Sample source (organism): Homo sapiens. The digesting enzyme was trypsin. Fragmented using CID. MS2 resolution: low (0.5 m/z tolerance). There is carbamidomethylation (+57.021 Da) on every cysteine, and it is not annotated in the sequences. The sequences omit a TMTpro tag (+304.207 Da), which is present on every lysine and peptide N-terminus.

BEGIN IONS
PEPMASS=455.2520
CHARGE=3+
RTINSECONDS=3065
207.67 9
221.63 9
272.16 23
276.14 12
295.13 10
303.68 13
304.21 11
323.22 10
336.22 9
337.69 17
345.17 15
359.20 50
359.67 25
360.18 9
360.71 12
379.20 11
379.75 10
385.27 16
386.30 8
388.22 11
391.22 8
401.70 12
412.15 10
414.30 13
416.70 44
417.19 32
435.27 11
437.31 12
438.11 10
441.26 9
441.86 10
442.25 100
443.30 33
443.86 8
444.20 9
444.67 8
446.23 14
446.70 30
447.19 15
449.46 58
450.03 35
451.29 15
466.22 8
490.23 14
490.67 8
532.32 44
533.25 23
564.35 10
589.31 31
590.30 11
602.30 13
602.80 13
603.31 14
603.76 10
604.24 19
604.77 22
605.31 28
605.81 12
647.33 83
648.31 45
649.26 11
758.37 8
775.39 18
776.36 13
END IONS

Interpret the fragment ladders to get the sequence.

The precursor sits at m/z 455.2520 with charge 3+, so the neutral mass is 1362.734 Da.

y-ion ladder, read starting at the C-terminus, from H2O plus a proton (19.018):
y2 272.16: +253.14 = maybe P + R; order not shown
y3 385.27: +113.11 = L/I
y4 532.32: +147.05 = F
y5 647.33: +115.01 = D
y6 775.39: +128.06 = Q
The whole peptide (MH+) lies 588.35 above the last y ion, matching maybe F + H, or H + M(+15.99), or Q + R, after taking off the terminal +304.21; order not shown

For the b series, read from the N-terminus and start from a proton (1.007):
b1 442.25: +441.24 = H with the terminal +304.21
b2 589.31: +147.06 = F

Together the steps give HFQDFL[253.14 Da], with each open stretch written as its mass. I and L are not distinguished.

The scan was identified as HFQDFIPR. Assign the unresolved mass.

PR weighs 253.154, for the gap of 253.14.
Whole peptide: calculated 1362.737 Da, measured 1362.734.

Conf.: secure
Peak annotations: b1 at 442.25, y5 at 647.33, precursor-H2O^3 at 449.46, b3^2 at 359.20, y5 isotope at 648.31, b4^2 at 416.70, y4 at 532.32, b1 isotope at 443.30, b2 at 589.31, y2 at 272.16, y6 at 775.39, y3 at 385.27, b5^2 at 490.23, a1 at 414.30, b2 isotope at 590.30, y6^2 at 388.22, b2^2 at 295.13, b1^2 at 221.63